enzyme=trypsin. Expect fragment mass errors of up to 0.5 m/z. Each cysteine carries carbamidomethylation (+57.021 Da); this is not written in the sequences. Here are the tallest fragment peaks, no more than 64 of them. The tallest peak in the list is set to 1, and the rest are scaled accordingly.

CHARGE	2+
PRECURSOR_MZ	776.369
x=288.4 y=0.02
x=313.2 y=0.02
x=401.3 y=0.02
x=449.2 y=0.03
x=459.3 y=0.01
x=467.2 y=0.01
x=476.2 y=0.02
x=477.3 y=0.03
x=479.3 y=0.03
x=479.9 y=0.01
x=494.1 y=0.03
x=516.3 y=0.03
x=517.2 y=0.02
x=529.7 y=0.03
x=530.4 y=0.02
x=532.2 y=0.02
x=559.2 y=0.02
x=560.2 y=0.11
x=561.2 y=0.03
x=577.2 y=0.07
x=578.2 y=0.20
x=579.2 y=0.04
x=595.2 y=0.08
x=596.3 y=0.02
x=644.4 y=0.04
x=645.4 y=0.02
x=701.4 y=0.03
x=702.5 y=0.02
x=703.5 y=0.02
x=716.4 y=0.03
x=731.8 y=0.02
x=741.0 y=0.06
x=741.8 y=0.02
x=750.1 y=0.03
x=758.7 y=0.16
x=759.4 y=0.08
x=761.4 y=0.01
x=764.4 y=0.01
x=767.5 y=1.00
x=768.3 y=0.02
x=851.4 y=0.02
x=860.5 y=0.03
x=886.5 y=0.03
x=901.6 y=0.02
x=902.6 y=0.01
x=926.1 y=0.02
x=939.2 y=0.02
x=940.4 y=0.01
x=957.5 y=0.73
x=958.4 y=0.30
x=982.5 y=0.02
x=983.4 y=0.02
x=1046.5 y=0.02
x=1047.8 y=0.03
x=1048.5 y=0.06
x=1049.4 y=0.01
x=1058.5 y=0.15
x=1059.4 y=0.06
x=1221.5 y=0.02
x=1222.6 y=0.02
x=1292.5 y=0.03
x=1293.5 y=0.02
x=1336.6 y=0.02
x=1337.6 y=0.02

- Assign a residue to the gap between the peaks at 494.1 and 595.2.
  The residue mass of threonine (T) is 101.0, which matches the gap of 101.1.

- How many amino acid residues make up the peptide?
  Peptide length = 13 residues.

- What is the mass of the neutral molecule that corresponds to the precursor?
  Result 1550.723 Da; calc: (m/z − 1.00728) × 2.

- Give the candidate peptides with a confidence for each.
  QSDYTPSEQDILR
Conf.: near certain, 99%
Other candidates: none

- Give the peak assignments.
  401.3 [y3], 476.2 [b4-H2O], 477.3 [b4-NH3], 479.3 [y8++], 494.1 [b4], 516.3 [y4], 529.7 [y9++], 577.2 [b5-H2O], 578.2 [b5-NH3], 579.2 [b5-NH3 iso1], 595.2 [b5], 596.3 [b5 iso1], 644.4 [y5], 645.4 [y5 iso1], 767.5 [parent-H2O++], 860.5 [y7], 957.5 [y8], 958.4 [y8 iso1], 1058.5 [y9], 1059.4 [y9 iso1], 1221.5 [y10], 1222.6 [y10 iso1], 1336.6 [y11], 1337.6 [y11 iso1]

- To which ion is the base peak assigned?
  The signal at m/z 767.5 is annotated parent-H2O++: the whole peptide after loss of water.